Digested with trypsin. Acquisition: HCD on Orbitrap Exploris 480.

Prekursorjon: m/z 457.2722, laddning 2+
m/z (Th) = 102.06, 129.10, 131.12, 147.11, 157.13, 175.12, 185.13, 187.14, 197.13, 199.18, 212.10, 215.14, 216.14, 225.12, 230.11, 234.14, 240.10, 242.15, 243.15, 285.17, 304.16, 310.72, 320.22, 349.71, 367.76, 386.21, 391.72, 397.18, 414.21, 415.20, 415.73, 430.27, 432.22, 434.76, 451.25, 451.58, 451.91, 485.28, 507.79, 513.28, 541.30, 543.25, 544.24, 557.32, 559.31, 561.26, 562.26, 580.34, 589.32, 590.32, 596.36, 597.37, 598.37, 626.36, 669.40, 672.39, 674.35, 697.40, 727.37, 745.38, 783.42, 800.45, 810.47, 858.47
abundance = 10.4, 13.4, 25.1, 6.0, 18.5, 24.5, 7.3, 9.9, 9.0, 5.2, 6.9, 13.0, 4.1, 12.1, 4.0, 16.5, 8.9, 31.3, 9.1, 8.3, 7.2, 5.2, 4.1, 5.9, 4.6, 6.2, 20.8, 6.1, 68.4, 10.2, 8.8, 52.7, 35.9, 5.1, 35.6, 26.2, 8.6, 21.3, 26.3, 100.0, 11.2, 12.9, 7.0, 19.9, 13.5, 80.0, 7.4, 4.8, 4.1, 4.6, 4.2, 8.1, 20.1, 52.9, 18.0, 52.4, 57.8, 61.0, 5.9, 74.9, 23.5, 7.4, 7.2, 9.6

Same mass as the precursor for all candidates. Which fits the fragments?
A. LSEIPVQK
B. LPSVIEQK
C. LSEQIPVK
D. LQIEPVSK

Which one? D, LQIEPVSK. Matched ions (b and y): 2 for A, 2 for B, 2 for C and 7 for D.

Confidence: confident, 99%
Marked peaks:
147.11: y1 +K
234.14: y2 +S
430.27: y4 +PV
559.31: y5 +E
672.39: y6 +I
800.45: y7 +Q
242.15: b2 +LQ
129.10: y1-H2O
541.30: y5-H2O
783.42: y7-NH3
391.72: y7-H2O++
225.12: b2-NH3
102.06: immonium E
Looks chimeric with: RQEVIALEQER/3 at m/z 457.58, with y1 175.12, b2 285.17, y2 304.16, b3 414.21, y3 432.22, b4 513.28, y4 561.26, b5 626.36, y5 674.35, b6 697.40, y6 745.38, y7 858.47